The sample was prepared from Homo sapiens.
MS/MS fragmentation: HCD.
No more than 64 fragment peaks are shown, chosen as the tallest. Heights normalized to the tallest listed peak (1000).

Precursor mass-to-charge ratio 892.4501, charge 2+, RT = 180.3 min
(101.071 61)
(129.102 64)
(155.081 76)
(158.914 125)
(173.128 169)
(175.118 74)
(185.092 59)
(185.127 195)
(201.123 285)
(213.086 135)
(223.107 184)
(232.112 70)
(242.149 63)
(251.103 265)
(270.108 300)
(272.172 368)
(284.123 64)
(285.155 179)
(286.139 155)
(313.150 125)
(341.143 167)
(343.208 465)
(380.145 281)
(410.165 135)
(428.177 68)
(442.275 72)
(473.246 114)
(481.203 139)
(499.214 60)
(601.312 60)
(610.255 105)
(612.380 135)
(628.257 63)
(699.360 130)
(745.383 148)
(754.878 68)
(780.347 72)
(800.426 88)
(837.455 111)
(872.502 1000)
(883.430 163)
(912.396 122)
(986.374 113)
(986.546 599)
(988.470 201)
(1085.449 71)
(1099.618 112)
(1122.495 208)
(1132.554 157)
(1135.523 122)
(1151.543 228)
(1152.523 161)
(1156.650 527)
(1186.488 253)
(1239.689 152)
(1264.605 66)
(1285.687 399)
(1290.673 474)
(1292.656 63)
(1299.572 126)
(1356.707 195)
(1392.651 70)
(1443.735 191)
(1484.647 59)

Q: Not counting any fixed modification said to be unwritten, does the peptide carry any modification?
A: None.

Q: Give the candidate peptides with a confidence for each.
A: GPDASAEGLNPYGLVAPR
Probability correct: 99%

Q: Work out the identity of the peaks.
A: {"155.081": "b2", "175.118": "y1", "185.092": "int(PD-CO)", "213.086": "int(PD)", "270.108": "b3", "272.172": "y2", "284.123": "int(PDA)", "285.155": "int(GLN)", "313.150": "a4", "341.143": "b4", "343.208": "y3", "410.165": "b5-H2O", "428.177": "b5", "442.275": "y4", "481.203": "b6-H2O", "499.214": "b6", "610.255": "b7-H2O", "612.380": "y6", "628.257": "b7", "780.347": "b9-H2O", "872.502": "y8", "883.430": "precursor-H2O²⁺", "912.396": "b10", "986.546": "y9", "1099.618": "y10", "1156.650": "y11", "1285.687": "y12", "1356.707": "y13", "1443.735": "y14"}

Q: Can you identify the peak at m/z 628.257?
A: m/z 628.257 is assigned as b7, that is, the first 7 residues (GPDASAE), charge 1+.

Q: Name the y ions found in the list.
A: y1, y2, y3, y4, y6, y8, y9, y10, y11, y12, y13 and y14.